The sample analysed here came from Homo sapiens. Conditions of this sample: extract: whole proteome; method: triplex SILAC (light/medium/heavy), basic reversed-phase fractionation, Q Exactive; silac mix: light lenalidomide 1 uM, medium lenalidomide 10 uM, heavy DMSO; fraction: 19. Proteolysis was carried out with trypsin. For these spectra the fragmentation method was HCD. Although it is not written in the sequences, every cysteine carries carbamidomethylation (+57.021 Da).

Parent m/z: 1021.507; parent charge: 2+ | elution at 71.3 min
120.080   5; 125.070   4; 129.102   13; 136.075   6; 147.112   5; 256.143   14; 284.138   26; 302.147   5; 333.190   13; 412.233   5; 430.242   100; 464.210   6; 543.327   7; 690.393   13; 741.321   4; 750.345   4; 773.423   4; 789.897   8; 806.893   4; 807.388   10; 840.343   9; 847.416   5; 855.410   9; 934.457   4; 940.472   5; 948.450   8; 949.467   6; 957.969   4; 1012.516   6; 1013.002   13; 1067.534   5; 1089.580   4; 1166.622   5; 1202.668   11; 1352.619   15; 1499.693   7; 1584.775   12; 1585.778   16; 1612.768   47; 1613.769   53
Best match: YGKDFNDIRQDFLPWK
Assignment confidence: 0.99
Modified residues: none
Theoretical neutral mass: 2041.0058 Da
Backbone bonds with an ion: 9 of 15
Peak identities: 120.080 is imm F, 129.102 is y1-H2O, 136.075 is imm Y, 147.112 is y1, 256.143 is internal PW-CO, 284.138 is internal PW, 333.190 is y2, 412.233 is y3-H2O, 430.242 is y3, 464.210 is b4, 543.327 is y4, 690.393 is y5, 750.345 is b12++, 789.897 is y12++, 806.893 is b13++, 840.343 is b7, 847.416 is y13++, 855.410 is b14++, 948.450 is b15++, 1013.002 is p-NH3++, 1089.580 is y8, 1202.668 is y9, 1352.619 is b11, 1499.693 is b12, 1584.775 is a13, 1585.778 is a13 isotope, 1612.768 is b13, 1613.769 is b13 isotope